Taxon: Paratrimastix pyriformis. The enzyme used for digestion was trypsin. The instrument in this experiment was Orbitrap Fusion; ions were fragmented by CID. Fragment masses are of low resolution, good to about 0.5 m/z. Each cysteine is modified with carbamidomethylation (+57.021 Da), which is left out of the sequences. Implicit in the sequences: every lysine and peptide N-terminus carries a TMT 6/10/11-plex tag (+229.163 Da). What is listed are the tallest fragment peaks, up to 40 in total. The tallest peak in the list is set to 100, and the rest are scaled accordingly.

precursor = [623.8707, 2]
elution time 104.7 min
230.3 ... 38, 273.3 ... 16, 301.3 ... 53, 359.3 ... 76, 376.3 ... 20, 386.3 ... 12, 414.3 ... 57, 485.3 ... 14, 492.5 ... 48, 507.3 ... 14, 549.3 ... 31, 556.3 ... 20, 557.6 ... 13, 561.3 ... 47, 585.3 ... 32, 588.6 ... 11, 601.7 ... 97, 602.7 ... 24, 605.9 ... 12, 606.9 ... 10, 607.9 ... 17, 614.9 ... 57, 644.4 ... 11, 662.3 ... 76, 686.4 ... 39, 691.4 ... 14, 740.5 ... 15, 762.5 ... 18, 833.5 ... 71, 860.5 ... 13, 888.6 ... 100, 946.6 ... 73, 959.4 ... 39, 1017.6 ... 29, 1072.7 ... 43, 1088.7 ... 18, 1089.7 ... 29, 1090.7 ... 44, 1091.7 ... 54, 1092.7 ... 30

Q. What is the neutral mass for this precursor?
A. 1245.727 Da, the result of (m/z minus 1.00728) times 2.

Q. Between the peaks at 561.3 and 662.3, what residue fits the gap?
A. gap=101.0; residue=threonine (T); residue mass=101.0

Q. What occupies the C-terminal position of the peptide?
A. The residue is arginine (R).

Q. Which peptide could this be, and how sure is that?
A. {"ALFTPEALR": "high"}

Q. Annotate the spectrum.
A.
* 359.3 = y3
* 585.3 = y5
* 686.4 = y6
* 833.5 = y7
* 946.6 = y8
* 301.3 = b1
* 414.3 = b2
* 561.3 = b3
* 662.3 = b4
* 888.6 = b6
* 959.4 = b7
* 1072.7 = b8
* 644.4 = b4-H2O
* 273.3 = a1
* 386.3 = a2
* 860.5 = a6
* 614.9 = prec-H2O++

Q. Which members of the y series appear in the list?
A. y3, y5, y6, y7 and y8.

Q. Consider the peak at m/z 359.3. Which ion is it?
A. Assignment for m/z 359.3: y3, i.e. the last 3 residues (ALR), charge 1+.

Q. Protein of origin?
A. Aminotransferase (PAPYR_5728, A0ABQ8UH07), residues 91 to 99.